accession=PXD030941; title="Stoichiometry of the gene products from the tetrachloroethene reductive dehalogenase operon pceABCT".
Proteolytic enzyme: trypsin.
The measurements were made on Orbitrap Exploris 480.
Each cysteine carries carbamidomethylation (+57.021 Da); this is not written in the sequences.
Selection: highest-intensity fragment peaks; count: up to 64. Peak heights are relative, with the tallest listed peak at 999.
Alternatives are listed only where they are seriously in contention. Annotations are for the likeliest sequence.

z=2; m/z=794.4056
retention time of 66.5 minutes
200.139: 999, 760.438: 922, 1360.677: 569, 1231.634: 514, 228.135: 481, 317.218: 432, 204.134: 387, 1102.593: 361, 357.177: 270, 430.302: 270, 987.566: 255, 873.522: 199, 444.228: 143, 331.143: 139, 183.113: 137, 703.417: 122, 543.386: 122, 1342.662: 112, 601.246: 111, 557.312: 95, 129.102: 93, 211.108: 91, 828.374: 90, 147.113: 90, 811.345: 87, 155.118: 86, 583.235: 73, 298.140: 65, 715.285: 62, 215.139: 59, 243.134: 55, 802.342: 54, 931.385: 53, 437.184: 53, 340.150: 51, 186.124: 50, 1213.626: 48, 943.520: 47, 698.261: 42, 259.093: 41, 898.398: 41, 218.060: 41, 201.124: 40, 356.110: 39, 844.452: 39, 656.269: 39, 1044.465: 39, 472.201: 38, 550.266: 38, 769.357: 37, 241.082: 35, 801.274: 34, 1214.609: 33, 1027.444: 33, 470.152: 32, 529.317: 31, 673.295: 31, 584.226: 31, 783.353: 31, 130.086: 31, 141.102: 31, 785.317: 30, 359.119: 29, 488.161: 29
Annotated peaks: 147.113: y1+; 204.134: y2+; 317.218: y3+; 430.302: y4+; 543.386: y5+; 703.417: y6+; 760.438: y7+; 873.522: y8+; 987.566: y9+; 1102.593: y10+; 1231.634: y11+; 1360.677: y12+; 228.135: b2+; 357.177: b3+; 601.246: b5+; 715.285: b6+; 828.374: b7+; 129.102: y1-H2O+; 130.086: y1-NH3+; 186.124: y2-H2O+; 1213.626: y11-H2O+; 1214.609: y11-NH3+; 1342.662: y12-H2O+; 211.108: b2-NH3+; 340.150: b3-NH3+; 583.235: b5-H2O+; 584.226: b5-NH3+; 698.261: b6-NH3+; 811.345: b7-NH3+; 200.139: a2+; 215.139: internal LE-CO; 218.060: internal GC; 241.082: internal EE-H2O; 243.134: internal LE; 259.093: internal EE; 331.143: internal IGC; 359.119: internal EDN; 444.228: internal IGCI; 472.201: internal EDNI; 488.161: internal EEDN
Proposed peptide: NLEEDNIGCIILGK
How sure: firm, 99%
Chemical formula: C67H114N18O24S
Precursor error: -0.5 ppm
Backbone bonds with an ion: 12 of 13
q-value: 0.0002
Measured neutral mass: 1586.797 Da
Termini: one end was not made by the enzyme